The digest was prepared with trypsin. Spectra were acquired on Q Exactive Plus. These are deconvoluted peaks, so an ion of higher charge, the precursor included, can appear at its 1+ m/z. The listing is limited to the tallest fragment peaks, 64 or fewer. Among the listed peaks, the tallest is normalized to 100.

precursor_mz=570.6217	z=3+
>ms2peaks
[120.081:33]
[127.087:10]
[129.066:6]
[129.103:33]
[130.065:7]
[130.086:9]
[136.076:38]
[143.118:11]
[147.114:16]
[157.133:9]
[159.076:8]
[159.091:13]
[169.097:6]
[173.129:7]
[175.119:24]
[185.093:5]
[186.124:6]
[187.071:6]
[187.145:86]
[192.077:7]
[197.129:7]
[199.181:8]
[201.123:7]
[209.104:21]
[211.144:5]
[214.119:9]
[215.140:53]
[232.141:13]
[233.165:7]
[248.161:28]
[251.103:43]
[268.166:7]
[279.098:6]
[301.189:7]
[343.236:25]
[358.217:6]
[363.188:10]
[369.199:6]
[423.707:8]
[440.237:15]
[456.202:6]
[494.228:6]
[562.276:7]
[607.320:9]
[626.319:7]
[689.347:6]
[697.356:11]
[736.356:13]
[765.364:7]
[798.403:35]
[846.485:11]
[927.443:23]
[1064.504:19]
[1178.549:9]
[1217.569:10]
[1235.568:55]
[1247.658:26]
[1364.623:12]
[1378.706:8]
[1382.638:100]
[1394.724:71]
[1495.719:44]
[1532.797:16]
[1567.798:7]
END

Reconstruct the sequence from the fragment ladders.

The neutral mass of the precursor (m/z 570.6217, 3+) is 1708.843 Da.

y series, reading in from the C-terminus, initial value water plus a proton (19.018):
y1 175.119: +156.101 = R
y2 232.141: +57.022 = G
y3 369.199: +137.058 = H
y4 440.237: +71.038 = A
y5 626.319: +186.082 = W
y6 697.356: +71.037 = A
y7 798.403: +101.047 = T
y8 927.443: +129.040 = E
y9 1064.504: +137.061 = H
y ion 1178.549: +114.045 = a mass that would fit N, or G + G
y ion 1235.568: +57.019 = G
y ion 1382.638: +147.070 = F
y ion 1495.719: +113.081 = L/I
What remains between the final y ion and the whole peptide (MH+)? 214.13 = a gap that fits L/I + T (order open)

These singly charged ions give only part of the sequence: <214.13>LFG<114.045>HETAWAHGR. Any L could be I.

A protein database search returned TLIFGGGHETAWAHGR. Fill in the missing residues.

TL weighs 214.132, for the gap of 214.13.
GG weighs 114.043, for the gap of 114.045.
Its calculated mass is 1708.843 Da, and the precursor gives 1708.843.

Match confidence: high, 99%
Matched peaks: 175.12 (y1), 232.14 (y2), 369.20 (y3), 440.24 (y4), 626.32 (y5), 697.36 (y6), 798.40 (y7), 927.44 (y8), 1064.50 (y9), 1178.55 (y11), 1235.57 (y12), 1382.64 (y13), 1495.72 (y14), 215.14 (b2), 1217.57 (y12-H2O), 1364.62 (y13-H2O), 197.13 (b2-H2O), 187.15 (a2), 209.10 (int. AH), 120.08 (F immonium), 159.09 (W immonium)